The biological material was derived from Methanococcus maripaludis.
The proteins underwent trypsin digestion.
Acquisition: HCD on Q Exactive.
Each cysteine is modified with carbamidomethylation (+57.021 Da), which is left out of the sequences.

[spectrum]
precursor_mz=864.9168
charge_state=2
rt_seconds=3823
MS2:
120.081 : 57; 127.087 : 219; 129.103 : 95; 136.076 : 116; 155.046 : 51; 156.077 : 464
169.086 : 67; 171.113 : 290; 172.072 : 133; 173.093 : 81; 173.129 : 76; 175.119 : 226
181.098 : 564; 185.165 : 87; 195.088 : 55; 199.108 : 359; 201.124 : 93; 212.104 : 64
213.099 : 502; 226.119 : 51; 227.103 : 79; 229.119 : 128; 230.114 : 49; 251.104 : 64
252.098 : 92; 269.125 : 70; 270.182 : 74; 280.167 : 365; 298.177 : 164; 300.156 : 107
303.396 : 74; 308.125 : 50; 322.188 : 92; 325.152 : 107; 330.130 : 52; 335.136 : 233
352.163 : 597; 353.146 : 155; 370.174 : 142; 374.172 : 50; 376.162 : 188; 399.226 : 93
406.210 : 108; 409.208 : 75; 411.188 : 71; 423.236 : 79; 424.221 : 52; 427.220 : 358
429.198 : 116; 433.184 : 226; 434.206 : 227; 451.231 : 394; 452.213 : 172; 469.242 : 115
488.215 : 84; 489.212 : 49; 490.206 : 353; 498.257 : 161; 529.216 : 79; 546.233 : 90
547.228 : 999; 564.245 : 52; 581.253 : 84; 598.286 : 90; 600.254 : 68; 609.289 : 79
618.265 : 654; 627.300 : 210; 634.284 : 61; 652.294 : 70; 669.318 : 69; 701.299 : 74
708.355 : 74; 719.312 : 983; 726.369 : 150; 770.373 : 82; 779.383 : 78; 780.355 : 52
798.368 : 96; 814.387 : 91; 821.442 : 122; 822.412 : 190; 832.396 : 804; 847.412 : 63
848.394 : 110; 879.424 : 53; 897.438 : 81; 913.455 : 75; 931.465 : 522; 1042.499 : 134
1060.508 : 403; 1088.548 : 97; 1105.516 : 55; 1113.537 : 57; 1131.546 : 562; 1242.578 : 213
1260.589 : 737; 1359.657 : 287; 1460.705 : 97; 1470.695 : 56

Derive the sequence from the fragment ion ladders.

The 2+ precursor ion, m/z 864.9168, has neutral mass 1727.819 Da.

Start at 19.018 (water plus a proton) and follow the y series from the C-terminus:
y1 156.077: +137.059 = H
y2 213.099: +57.022 = G
y3 376.162: +163.063 = Y
y4 433.184: +57.022 = G
y5 490.206: +57.022 = G
y6 547.228: +57.022 = G
y7 618.265: +71.037 = A
y8 719.312: +101.047 = T
y9 832.396: +113.084 = L/I
y10 931.465: +99.069 = V
y11 1060.508: +129.043 = E
y12 1131.546: +71.038 = A
y13 1260.589: +129.043 = E
y14 1359.657: +99.068 = V
y15 1460.705: +101.048 = T
From the final y ion to the whole peptide (MH+): 268.12 = an open gap

b ladder from the N-terminus, baseline proton = 1.007:
b2 172.072: +171.065 = a gap that could be G + N
b3 269.125: +97.053 = P
b4 370.174: +101.049 = T
b5 469.242: +99.068 = V
b6 598.286: +129.044 = E
b7 669.318: +71.032 = A
b8 798.368: +129.050 = E
b9 897.438: +99.070 = V

These steps get as far as [171.065 Da]PTVEAEVLTAGGGYGH, leaving the gaps open. L = Leu or Ile.

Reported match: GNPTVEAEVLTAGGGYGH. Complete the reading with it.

171.065 = GN (calculated 171.064)
The peptide's calculated mass is 1727.811 Da.

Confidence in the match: near certain, 99%
Matched peaks: y6 = 547.228; y8 = 719.312; y9 = 832.396; y13 = 1260.589; y7 = 618.265; b4-H2O = 352.163; int. PT-H2O = 181.098; y12 = 1131.546; y10 = 931.465; y2 = 213.099; y1 = 156.077; y11 = 1060.508; b5-H2O = 451.231; int. PTV-H2O = 280.167; int. PT = 199.108; int. PTVE = 427.220; y5 = 490.206; int. PT-CO = 171.113; y14 = 1359.657; int. GGGY = 335.136; y4 = 433.184; y13-H2O = 1242.578; int. PTVEAE = 627.300; y3 = 376.162; b5-NH3 = 452.213; int. PTV = 298.177; int. PTVEA = 498.257; b4-NH3 = 353.146; b4 = 370.174; y11-H2O = 1042.499; b2 = 172.072; int. VE = 229.119; imm. Y = 136.076; int. VEAE = 429.198; b5 = 469.242; int. VEA = 300.156; y15 = 1460.705; b8 = 798.368; int. TV = 201.124; b3-NH3 = 252.098; y9-H2O = 814.387; b6 = 598.286; b6-NH3 = 581.253; y16-H2O++ = 770.373; int. TA = 173.093; b9 = 897.438; y16++ = 779.383; int. TV-CO = 173.129; y10-H2O = 913.455; y8-H2O = 701.299; b7-NH3 = 652.294; b3 = 269.125; b7 = 669.318; int. NP = 212.104; y12-H2O = 1113.537; y2-H2O = 195.088; b9-H2O = 879.424; b8-H2O = 780.355; int. EAE = 330.130; b2-NH3 = 155.046; int. TAG = 230.114